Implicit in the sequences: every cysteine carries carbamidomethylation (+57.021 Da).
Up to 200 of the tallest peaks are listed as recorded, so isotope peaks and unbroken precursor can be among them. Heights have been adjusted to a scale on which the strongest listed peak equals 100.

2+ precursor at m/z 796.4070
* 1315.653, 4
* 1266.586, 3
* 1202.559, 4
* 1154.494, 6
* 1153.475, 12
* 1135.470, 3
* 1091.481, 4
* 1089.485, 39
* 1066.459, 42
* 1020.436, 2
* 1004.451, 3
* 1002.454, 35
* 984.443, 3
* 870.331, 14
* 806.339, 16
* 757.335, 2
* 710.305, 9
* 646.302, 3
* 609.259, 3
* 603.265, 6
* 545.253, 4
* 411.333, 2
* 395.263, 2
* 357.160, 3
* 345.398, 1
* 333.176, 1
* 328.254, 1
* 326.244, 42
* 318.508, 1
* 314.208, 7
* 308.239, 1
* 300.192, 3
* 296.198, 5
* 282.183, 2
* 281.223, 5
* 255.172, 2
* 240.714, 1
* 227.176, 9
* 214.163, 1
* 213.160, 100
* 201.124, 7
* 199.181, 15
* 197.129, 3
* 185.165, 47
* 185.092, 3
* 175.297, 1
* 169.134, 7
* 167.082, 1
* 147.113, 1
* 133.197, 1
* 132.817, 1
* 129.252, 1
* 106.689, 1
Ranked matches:
  IVLISPVCTM(+15.99)EGEK	almost certain, 99%
Mods: oxidation on M10
Calculated mass: 1590.7997 Da
Precursor error: -0.2 ppm
Intensity explained: 88%
Neutral mass: 1590.799 Da
Fragment assignments:
ion	m/z
b2	213.160
a2	185.165
b3	326.244
y9	1066.459
y10-CH4SO	1089.485
y9-CH4SO	1002.454
y7-CH4SO	806.339
internal LI-CO	199.181
y7	870.331
y10	1153.475
internal LI	227.176
y6	710.305
internal IS	201.124
internal LIS	314.208
internal PV-CO	169.134
internal LIS-H2O	296.198
y12-CH4SO	1315.653
y11	1266.586
y5	609.259
y6-CH4SO	646.302
internal PV	197.129
y10-H2O	1135.470
internal SP	185.092
internal PVC	357.160
b3-H2O	308.239
y3	333.176
y1	147.113
internal SP-H2O	167.082
b2 iso1	214.163

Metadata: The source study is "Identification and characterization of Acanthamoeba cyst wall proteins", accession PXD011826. In terms of species, the sample is from Acanthamoeba castellanii str. Neff. Recorded for this sample: strain: Neff; material: purified mature cyst walls. The proteins underwent trypsin digestion.